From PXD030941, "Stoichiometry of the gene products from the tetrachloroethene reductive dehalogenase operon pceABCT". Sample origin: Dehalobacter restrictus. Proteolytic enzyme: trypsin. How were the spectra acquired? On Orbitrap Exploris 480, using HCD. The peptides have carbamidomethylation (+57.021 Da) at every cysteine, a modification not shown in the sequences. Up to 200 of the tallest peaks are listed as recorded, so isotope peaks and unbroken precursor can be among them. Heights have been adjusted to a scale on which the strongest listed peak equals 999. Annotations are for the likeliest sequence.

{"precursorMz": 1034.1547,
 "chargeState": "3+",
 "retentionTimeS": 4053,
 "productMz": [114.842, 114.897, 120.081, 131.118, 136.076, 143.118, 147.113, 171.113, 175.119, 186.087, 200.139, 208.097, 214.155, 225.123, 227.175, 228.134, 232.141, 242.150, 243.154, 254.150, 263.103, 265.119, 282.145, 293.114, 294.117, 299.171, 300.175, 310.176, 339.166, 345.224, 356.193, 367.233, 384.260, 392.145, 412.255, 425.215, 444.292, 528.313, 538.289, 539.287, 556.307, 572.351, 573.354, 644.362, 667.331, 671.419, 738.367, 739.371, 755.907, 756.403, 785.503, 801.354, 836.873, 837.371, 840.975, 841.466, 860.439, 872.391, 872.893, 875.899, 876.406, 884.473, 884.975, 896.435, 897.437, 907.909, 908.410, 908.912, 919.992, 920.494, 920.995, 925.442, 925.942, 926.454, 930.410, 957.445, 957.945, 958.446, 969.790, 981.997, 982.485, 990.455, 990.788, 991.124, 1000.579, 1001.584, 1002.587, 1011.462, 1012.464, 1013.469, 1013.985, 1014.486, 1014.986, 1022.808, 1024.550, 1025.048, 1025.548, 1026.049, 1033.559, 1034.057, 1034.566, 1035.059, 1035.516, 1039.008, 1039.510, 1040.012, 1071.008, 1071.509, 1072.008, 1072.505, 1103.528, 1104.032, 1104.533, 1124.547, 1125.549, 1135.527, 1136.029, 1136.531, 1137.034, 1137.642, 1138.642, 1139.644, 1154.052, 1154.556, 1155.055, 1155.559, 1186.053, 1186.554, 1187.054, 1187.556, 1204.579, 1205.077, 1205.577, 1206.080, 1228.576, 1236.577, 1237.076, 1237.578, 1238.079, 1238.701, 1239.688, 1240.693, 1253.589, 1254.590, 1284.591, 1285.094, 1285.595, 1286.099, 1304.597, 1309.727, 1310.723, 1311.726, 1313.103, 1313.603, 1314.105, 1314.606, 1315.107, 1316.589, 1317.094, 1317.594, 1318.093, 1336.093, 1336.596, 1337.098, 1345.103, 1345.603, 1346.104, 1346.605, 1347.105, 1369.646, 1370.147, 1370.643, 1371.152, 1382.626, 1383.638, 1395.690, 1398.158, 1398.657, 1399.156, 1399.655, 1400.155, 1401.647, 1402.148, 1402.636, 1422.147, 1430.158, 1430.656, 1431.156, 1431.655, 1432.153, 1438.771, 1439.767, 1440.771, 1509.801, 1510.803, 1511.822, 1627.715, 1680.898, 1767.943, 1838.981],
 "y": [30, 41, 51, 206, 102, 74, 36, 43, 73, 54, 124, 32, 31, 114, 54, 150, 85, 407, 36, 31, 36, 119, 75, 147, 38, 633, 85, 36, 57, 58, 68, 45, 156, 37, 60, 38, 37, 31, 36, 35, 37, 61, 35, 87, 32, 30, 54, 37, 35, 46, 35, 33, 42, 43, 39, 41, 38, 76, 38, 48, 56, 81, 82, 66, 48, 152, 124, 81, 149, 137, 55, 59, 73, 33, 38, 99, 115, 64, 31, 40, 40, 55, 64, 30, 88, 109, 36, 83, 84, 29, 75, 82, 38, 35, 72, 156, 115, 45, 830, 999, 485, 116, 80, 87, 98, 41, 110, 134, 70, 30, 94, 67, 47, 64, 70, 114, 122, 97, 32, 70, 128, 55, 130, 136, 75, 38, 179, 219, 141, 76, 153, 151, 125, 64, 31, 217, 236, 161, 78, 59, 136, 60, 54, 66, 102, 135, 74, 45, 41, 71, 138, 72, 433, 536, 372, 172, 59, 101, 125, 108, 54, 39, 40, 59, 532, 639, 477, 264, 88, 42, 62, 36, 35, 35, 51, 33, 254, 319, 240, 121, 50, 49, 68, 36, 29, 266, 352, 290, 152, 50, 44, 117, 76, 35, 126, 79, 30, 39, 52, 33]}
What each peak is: 175.12 y1 +R, 930.41 y7, 801.35 y13++, 836.87 y14++ +A, 872.39 y15++ +A, 907.91 y16++ +A, 957.45 y17++ +V, 1013.99 y18++ +L, 1071.01 y19++ +N, 1135.53 y20++ +E, 1186.05 y21++ +T, 1236.58 y22++ +T, 1316.59 y23++ +C, 1345.10 y24++ +G, 1401.65 y25++ +I, 1430.16 y26++ +G, 242.15 b2 +LQ, 299.17 b3 +G, 412.26 b4 +I, 925.44 y17-CH4SO++, 1039.01 y19-CH4SO++, 1103.53 y20-CH4SO++, 1154.05 y21-CH4SO++, 1204.58 y22-CH4SO++, 1284.59 y23-CH4SO++, 1313.10 y24-CH4SO++, 1336.09 y24-H2O++, 1369.65 y25-CH4SO++, 1398.16 y26-CH4SO++, 225.12 b2-NH3, 282.15 b3-NH3, 214.16 a2, 384.26 a4, 356.19 QGIG internal, 136.08 imm(Y), 243.15 b2 M+1, 300.18 b3 M+1, 837.37 y14++ M+1, 872.89 y15++ M+1, 908.41 y16++ M+1, 908.91 y16++ M+2, 925.94 y17-CH4SO++ M+1, 957.95 y17++ M+1, 958.45 y17++ M+2, 1014.49 y18++ M+1, 1014.99 y18++ M+2, 1039.51 y19-CH4SO++ M+1, 1040.01 y19-CH4SO++ M+2, 1071.51 y19++ M+1, 1072.01 y19++ M+2, 1072.51 y19++ M+3, 1104.03 y20-CH4SO++ M+1, 1104.53 y20-CH4SO++ M+2, 1136.03 y20++ M+1, 1136.53 y20++ M+2, 1137.03 y20++ M+3, 1154.56 y21-CH4SO++ M+1, 1155.06 y21-CH4SO++ M+2, 1155.56 y21-CH4SO++ M+3, 1186.55 y21++ M+1, 1187.05 y21++ M+2, 1187.56 y21++ M+3, 1205.08 y22-CH4SO++ M+1, 1205.58 y22-CH4SO++ M+2, 1206.08 y22-CH4SO++ M+3, 1237.08 y22++ M+1, 1237.58 y22++ M+2, 1238.08 y22++ M+3, 1285.09 y23-CH4SO++ M+1, 1285.60 y23-CH4SO++ M+2, 1286.10 y23-CH4SO++ M+3, 1313.60 y24-CH4SO++ M+1, 1314.11 y24-CH4SO++ M+2, 1314.61 y24-CH4SO++ M+3, 1317.09 y23++ M+1, 1317.59 y23++ M+2, 1318.09 y23++ M+3, 1336.60 y24-H2O++ M+1, 1337.10 y24-H2O++ M+2, 1345.60 y24++ M+1, 1346.10 y24++ M+2, 1346.61 y24++ M+3, 1370.15 y25-CH4SO++ M+1, 1370.64 y25-CH4SO++ M+2, 1371.15 y25-CH4SO++ M+3, 1398.66 y26-CH4SO++ M+1, 1399.16 y26-CH4SO++ M+2, 1399.66 y26-CH4SO++ M+3, 1402.15 y25++ M+1, 1430.66 y26++ M+1, 1431.16 y26++ M+2, 1431.66 y26++ M+3
Candidate sequences:
1) LQGIGCTTENLVAAAAGEREEWTSM[Oxidation]YAR | 99%
Matched intensity: 59%; Bond coverage: 16 of 27; Protein: Rubrerythrin family protein (GQ588_04790, A0A857DHP0); Taxon: Dehalobacter restrictus; Order taken from the database: L1-Q2, A16-E21, W22-A27
Likely interfering peptide: NIASGLAEATHSELVQVIGR, 2+, precursor 1033.06. Ions: 228.13 b2, 232.14 y2, 345.22 y3, 444.29 y4, 556.31 b6, 572.35 y5, 671.42 y6, 1000.58 y9, 1137.64 y10, 1309.73 y12, 1438.77 y13, 1509.80 y14